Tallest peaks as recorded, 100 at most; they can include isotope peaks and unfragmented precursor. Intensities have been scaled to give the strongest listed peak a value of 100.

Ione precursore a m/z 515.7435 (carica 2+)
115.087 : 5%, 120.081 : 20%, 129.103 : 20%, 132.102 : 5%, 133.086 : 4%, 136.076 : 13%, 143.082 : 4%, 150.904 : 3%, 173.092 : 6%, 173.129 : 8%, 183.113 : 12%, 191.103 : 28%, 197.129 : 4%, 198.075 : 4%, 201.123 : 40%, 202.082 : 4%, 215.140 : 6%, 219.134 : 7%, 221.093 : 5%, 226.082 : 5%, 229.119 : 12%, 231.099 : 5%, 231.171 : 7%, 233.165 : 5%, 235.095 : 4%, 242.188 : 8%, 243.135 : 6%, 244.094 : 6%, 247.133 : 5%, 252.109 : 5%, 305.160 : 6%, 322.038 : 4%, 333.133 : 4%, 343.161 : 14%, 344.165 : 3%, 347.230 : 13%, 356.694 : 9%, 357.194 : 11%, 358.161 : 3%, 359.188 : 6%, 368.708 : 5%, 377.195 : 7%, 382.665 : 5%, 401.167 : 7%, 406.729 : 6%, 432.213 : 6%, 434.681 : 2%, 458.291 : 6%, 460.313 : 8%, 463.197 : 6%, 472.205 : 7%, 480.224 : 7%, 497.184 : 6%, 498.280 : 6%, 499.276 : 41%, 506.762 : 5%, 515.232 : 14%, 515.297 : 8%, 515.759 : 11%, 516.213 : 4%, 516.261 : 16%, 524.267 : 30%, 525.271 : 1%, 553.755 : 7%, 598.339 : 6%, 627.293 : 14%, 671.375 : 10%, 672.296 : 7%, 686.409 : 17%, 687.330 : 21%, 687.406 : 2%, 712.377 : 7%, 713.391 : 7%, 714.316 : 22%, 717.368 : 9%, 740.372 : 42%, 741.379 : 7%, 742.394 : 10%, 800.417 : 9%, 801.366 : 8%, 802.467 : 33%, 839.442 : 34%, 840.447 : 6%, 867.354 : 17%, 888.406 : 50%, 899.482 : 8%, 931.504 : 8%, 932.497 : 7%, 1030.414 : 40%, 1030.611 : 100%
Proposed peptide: AASNYFRAM, secure, 99%
Modified residues: none; Chemical formula: C45H67N13O13S; Calculated monoisotopic mass: 1029.4702 Da; Explained intensity: 17%; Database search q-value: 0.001; From protein: Kelch-like protein 6 (KLHL6, Q8WZ60); Protein positions: 92-100; Residues the ladder does not order: A8-M9
Fragment assignments:
  221.093 y2
  377.195 y3
  524.267 y4
  687.330 y5
  801.366 y6
  888.406 y7
  480.224 y8 2+
  143.082 b2
  359.188 y3-H2O
  432.213 b8-H2O 2+
  115.087 a2
  120.081 imm F
  136.076 imm Y
  525.271 y4 isotope

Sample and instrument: The biological material was derived from Homo sapiens. The sample: material: primary tumor tissue (colon); clinical group: colorectal signet ring cell carcinoma; extract: HLA class I peptides (W6/32 immunoprecipitation). The peptides were measured without protease digestion. Spectrometer: Orbitrap Ascend.